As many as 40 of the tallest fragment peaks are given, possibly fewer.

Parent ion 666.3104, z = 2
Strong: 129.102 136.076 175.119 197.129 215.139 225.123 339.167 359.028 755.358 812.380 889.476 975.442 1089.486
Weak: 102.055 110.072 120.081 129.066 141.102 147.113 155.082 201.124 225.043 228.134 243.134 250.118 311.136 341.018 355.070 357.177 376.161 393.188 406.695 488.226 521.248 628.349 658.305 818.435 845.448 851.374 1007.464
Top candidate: ELNYGPHQW(diox)R [high]
Modifications: dioxidation on W9
Monoisotopic mass: 1330.6054 Da
Explained intensity: 67%
Bond coverage: 8 of 9
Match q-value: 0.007
Protein match: Beta-galactosidase (lacZ, P00722)
Residues: 944-953
Residues the ladder does not order: E1-L2
Fragment matches: 102.055 = a1 | 110.072 = immonium H | 136.076 = immonium Y | 155.082 = GP internal | 175.119 = y1 | 215.139 = a2 | 225.123 = b2-H2O | 228.134 = LN internal | 243.134 = b2 | 339.167 = b3-H2O | 357.177 = b3 | 376.161 = y2-NH3 | 393.188 = y2 | 406.695 = y6^2 | 488.226 = y7^2 | 521.248 = y3 | 658.305 = y4 | 755.358 = y5 | 812.380 = y6 | 975.442 = y7 | 1089.486 = y8

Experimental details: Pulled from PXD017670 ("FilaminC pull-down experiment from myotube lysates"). The study covers Homo sapiens and Mus musculus. Sample details: strain: C2 myotubes; material: myotube lysate pull-down eluate (gel band). Digest: trypsin. Note that the instrument was Q Exactive. The peak lists were processed by MaxQuant, which moves fragments of known charge to their 1+ m/z.